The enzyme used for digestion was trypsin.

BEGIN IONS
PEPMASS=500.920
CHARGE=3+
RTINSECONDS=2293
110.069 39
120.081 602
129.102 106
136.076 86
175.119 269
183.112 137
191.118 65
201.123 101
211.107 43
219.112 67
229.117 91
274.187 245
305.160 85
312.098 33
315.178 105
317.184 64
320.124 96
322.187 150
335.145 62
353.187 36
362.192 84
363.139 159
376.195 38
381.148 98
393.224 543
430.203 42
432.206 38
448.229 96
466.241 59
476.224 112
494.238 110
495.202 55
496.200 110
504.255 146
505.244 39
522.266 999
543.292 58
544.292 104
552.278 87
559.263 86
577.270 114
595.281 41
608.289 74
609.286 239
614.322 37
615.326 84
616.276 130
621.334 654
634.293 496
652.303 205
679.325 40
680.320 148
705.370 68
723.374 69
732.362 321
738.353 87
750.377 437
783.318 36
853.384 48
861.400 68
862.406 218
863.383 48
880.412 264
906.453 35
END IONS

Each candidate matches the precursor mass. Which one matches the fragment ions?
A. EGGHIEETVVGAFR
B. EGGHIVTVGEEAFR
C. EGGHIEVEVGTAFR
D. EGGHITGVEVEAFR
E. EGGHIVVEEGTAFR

D
b and y ions with a match: 7 for A, 7 for B, 6 for C, 12 for D and 6 for E.

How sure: very high, 99%
Assignments: 175.119 is y1 | 322.187 is y2 | 393.224 is y3 | 522.266 is y4 | 621.334 is y5 | 750.377 is y6 | 504.255 is y9(2+) | 381.148 is b4 | 494.238 is b5 | 595.281 is b6 | 652.303 is b7 | 880.412 is b9 | 305.160 is y2-NH3 | 505.244 is y4-NH3 | 732.362 is y6-H2O | 363.139 is b4-H2O | 476.224 is b5-H2O | 577.270 is b6-H2O | 634.293 is b7-H2O | 862.406 is b9-H2O | 466.241 is a5 | 191.118 is AF-CO internal | 201.123 is VE-CO internal | 211.107 is VE-H2O internal | 219.112 is AF internal | 229.117 is VE internal | 110.069 is imm. H | 120.081 is imm. F